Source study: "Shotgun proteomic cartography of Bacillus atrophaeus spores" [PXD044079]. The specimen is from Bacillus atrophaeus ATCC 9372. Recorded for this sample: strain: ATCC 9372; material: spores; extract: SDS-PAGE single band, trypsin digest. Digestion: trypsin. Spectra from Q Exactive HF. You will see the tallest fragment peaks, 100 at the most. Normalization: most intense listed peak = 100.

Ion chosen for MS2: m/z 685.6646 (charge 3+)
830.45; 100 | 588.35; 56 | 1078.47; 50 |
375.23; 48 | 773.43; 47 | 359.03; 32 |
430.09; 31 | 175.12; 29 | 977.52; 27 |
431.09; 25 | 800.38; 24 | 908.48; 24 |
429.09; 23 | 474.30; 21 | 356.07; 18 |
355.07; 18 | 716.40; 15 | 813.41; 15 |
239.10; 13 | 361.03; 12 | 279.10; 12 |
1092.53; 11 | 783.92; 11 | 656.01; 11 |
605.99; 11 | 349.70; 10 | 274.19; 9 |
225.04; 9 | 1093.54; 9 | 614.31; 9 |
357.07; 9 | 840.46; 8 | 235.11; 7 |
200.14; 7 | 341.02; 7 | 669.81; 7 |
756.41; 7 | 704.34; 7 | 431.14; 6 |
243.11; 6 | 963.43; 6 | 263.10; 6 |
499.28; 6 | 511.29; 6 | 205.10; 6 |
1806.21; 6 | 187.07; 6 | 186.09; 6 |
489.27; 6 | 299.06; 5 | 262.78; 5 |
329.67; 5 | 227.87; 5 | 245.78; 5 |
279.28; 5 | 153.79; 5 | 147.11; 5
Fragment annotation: 175.12 [y(1)], 274.19 [y(2)], 375.23 [y(3)], 474.30 [y(4)], 588.35 [y(5)], 716.40 [y(6)], 773.43 [y(7)], 830.45 [y(8)], 977.52 [y(9)], 1092.53 [y(10)], 200.14 [b(2)], 499.28 [b(5)], 614.31 [b(6)], 800.38 [b(8)], 963.43 [b(9)], 1078.47 [b(10)], 349.70 [y(6)-18^2], 756.41 [y(7)-17], 813.41 [y(8)-17], 186.09 [internal GQ], 187.07 [internal GE], 205.10 [internal FG], 243.11 [internal QN], 279.10 [internal YD]
Best hit: AKGLEDGEYDFGGQNVTVR
Certainty: firm
PTMs: none
Chemical formula: C88H135N25O32
Share of listed intensity explained: 59%
Backbone bonds with an ion: 14 of 18
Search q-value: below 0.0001
Observed mass: 2053.972 Da
Stretches of unproven order: A1-K2, G3-E5, G7-E8